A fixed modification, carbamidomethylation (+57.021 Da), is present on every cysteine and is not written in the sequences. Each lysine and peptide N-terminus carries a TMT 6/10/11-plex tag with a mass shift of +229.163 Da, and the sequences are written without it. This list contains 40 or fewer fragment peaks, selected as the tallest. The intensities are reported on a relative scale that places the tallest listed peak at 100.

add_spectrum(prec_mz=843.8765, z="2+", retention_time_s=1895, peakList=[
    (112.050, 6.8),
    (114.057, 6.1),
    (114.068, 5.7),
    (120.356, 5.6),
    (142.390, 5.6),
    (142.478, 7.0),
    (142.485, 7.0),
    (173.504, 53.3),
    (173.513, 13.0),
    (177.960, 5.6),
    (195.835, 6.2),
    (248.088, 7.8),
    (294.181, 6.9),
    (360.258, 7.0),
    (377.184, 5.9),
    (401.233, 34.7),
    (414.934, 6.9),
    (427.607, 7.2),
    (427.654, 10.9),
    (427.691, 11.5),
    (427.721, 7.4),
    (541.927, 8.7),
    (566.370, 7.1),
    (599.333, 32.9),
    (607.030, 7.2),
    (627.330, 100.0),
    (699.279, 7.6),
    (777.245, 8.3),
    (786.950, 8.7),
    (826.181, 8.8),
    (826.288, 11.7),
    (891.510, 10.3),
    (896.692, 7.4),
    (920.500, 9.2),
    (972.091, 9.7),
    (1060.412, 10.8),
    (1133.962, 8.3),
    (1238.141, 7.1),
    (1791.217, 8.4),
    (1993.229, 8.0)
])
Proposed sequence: GNPEPPVSGEMDDN - tentative, 60%
Observed mass: 1685.738 Da
Peak identities: b4 (627.330), b2 (401.233), a4 (599.333), y10 (1060.412), b7 (920.500), y2 (248.088), int PPV (294.181)

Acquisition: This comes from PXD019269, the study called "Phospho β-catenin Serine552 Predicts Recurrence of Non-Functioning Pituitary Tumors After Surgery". The biological source of the sample is Homo sapiens. The peptides come from proteins digested with trypsin. Peptides were fragmented with HCD and the spectra were recorded on LTQ Orbitrap.